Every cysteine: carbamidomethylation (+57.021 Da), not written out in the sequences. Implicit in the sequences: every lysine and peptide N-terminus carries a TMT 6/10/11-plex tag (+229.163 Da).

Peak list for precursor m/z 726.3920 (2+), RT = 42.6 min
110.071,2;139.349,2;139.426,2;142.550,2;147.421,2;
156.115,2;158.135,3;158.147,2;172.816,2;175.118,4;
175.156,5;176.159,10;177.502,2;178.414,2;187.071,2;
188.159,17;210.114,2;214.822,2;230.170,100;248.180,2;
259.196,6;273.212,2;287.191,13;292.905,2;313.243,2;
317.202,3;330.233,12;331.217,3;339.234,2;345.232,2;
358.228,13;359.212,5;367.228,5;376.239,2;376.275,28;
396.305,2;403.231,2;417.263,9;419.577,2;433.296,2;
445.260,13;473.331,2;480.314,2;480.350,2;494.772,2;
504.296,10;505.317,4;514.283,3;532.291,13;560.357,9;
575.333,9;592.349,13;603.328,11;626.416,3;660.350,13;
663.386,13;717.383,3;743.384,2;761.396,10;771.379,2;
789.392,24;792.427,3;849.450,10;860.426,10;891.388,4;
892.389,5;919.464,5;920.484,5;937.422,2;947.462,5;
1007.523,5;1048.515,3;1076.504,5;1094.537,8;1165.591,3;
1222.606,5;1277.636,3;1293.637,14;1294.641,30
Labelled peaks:
376.275	y1
505.317	y2
592.349	y3
663.386	y4
792.427	y5
849.450	y6
920.484	y7
1007.523	y8
1165.591	y10
287.191	b1
358.228	b2
445.260	b3
532.291	b4
603.328	b5
660.350	b6
789.392	b7
860.426	b8
947.462	b9
1076.504	b10
514.283	b4-H2O
771.379	b7-H2O
259.196	a1
330.233	a2
417.263	a3
504.296	a4
575.333	a5
761.396	a7
919.464	a9
1048.515	a10
717.383	prec-H2O²⁺
187.071	int. GE
230.170	whole tag
Ranked matches:
1. GASSAGEASEK 99%
Elemental formula: C54[13C]8H104N14[15N]2O23
Monoisotopic mass: 1450.7669 Da
Mass error: +1.7 ppm
Share of listed intensity explained: 66%
Protein: Splicing regulator ARVCF (ARVCF, O00192)
Residues the ladder does not order: none

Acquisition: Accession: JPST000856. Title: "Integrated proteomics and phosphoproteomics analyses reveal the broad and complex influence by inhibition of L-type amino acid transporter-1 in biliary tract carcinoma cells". Sample organism: Homo sapiens. Recorded for this sample: strain: KKU-213; material: biliary tract cancer cells; extract: whole proteome. The proteins had been digested by trypsin. Instrument for these spectra: Q Exactive.